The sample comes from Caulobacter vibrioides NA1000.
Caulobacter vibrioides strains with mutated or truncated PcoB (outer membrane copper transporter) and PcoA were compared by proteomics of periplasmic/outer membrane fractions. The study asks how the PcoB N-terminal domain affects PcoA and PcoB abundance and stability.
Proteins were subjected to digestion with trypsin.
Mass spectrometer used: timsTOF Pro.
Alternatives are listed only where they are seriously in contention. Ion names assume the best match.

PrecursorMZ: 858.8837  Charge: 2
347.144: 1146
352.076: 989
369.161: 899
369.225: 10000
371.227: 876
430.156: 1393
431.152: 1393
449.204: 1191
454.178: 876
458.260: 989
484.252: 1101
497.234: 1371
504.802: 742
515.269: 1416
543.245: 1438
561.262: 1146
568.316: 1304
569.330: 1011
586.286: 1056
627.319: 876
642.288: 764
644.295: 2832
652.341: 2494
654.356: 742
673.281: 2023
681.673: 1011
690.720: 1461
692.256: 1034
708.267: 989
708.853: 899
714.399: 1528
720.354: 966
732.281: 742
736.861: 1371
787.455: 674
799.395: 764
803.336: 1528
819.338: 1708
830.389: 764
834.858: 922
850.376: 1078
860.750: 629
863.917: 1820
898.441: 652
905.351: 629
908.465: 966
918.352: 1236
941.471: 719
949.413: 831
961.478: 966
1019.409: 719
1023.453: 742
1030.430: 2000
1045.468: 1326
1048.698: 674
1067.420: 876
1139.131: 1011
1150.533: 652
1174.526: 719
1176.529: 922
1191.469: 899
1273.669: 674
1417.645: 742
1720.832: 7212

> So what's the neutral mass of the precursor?
From (m/z − 1.00728) × 2 we get 1715.753 Da.

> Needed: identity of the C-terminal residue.
Arginine (R)

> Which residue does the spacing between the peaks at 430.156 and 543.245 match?
The two peaks differ by 113.089; this matches leucine or isoleucine (L/I), residue mass 113.084.

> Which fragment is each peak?
369.23,y3 +PPR
484.25,y4 +D
652.34,y6 +PA
799.40,y7 +F
1045.47,y9 +MD
1174.53,y10 +E
644.30,y11²⁺ +L
430.16,b4
543.25,b5 +L
803.34,b7 +EM
918.35,b8 +D
449.20,y8-NH3²⁺
850.38,precursor-NH3²⁺

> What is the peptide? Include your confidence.
ADDQLEMDFPADPPR - 99%

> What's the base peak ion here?
The peak at m/z 369.225 is y3: the last 3 residues (PPR), charge 1+.

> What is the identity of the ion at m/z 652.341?
The ion observed at m/z 652.341 is y6. It represents the last 6 residues (PADPPR), charge 1+.

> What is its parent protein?
Uncharacterized isomerase CC_3221 (CC_3221, Q9A3I3), residues 108 to 122.